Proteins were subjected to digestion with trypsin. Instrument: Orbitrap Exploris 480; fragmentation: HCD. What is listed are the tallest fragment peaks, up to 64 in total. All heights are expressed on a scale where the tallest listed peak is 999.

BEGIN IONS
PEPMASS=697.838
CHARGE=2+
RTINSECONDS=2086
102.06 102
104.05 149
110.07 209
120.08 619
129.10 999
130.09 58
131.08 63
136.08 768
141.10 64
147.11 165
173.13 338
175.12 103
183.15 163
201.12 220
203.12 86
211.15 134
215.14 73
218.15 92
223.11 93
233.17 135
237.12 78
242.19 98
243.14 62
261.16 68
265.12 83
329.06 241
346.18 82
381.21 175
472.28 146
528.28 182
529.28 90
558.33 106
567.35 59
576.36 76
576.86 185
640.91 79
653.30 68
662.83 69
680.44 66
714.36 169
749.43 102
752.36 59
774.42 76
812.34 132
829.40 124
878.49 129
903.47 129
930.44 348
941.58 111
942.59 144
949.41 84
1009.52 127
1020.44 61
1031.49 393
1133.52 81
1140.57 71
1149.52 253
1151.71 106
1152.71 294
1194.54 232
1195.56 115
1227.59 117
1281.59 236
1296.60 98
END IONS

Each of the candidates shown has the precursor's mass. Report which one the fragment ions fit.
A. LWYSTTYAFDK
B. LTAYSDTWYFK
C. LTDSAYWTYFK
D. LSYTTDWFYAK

D
Matching the b and y ions to the spectrum gives 4 for A, 3 for B, 3 for C and 11 for D.

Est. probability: 99%
Interpreted peaks: 120.08 Imm-F, 129.10 y1-18, 130.09 y1-17, 136.08 Imm-Y, 147.11 y1, 173.13 a2, 201.12 b2, 218.15 y2, 237.12 internal YT-28, 265.12 internal YT, 346.18 b3-18, 381.21 y3, 528.28 y4, 714.36 y5, 829.40 y6, 930.44 y7, 1031.49 y8, 1194.54 y9, 1281.59 y10